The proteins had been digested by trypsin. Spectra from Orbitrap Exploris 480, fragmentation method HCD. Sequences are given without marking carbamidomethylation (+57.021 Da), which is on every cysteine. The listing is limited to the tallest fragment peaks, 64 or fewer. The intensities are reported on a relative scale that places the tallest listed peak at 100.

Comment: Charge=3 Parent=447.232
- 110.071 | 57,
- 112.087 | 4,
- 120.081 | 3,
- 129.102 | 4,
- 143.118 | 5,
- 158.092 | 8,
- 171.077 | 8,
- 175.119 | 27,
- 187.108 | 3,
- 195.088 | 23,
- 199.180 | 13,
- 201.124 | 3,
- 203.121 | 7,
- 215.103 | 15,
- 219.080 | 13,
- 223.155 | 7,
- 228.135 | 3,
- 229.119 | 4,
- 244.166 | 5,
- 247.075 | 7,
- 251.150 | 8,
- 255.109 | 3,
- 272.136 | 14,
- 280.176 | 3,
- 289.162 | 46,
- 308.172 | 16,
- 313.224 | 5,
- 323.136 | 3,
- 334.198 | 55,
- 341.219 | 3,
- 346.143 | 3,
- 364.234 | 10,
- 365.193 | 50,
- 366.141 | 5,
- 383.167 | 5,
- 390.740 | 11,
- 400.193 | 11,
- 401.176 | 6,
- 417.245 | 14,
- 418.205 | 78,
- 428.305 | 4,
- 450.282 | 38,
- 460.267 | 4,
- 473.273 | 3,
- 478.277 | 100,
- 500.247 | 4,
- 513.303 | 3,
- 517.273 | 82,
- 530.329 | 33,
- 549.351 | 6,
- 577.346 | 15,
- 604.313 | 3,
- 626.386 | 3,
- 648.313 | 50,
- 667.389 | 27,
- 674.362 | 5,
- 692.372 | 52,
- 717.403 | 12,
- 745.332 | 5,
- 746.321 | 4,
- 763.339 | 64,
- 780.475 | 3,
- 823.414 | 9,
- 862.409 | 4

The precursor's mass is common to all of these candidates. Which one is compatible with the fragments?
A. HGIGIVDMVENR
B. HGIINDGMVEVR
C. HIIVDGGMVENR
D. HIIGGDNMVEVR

Option A. b and y ions that find a matching peak: 14 for A, 3 for B, 9 for C and 5 for D.

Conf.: near certain, 99%
Fragment annotation:
110.071: imm(H)
112.087: imm(R-NH3)
158.092: y1-NH3
175.119: y1
187.108: VD-CO internal
195.088: b2
201.124: VE-CO internal
215.103: VD internal
219.080: DM-CO internal
228.135: GIG internal
229.119: VE internal
247.075: DM internal
272.136: y2-NH3
280.176: a3
289.162: y2
308.172: b3
341.219: GIGI internal
346.143: VDM internal
365.193: b4
400.193: y3-H2O
401.176: y3-NH3
418.205: y3
450.282: a5
460.267: b5-H2O
478.277: b5
500.247: y4-NH3
517.273: y4
549.351: a6
577.346: b6
648.313: y5
674.362: b7-H2O
692.372: b7
745.332: y6-H2O
763.339: y6
823.414: b8
862.409: y7